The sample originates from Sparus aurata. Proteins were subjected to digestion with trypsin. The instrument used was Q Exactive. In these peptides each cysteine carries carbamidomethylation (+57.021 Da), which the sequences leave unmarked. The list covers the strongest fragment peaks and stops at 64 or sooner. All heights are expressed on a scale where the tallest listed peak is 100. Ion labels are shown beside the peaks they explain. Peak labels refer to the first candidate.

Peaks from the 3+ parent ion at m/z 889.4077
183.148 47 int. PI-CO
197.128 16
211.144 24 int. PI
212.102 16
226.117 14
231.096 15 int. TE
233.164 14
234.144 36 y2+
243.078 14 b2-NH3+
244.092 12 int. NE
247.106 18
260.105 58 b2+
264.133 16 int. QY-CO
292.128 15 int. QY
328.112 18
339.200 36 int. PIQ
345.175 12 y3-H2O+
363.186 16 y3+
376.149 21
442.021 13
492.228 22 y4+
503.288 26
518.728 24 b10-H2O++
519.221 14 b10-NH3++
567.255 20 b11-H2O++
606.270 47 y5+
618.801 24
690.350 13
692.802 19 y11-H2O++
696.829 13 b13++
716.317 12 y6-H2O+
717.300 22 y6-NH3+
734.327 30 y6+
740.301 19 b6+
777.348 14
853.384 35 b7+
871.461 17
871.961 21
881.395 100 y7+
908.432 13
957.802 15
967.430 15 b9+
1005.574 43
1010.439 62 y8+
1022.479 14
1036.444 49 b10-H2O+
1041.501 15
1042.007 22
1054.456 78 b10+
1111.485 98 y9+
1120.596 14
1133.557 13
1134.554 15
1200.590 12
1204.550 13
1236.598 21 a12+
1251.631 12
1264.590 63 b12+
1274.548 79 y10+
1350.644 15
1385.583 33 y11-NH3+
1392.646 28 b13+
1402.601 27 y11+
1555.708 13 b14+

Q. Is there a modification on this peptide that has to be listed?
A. No, none.

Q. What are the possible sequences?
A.
* MQLDDHLGGSPIQYTEFQNEESK 0.99

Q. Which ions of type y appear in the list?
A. y2, y3, y4, y5, y6, y7, y8, y9, y10 and y11.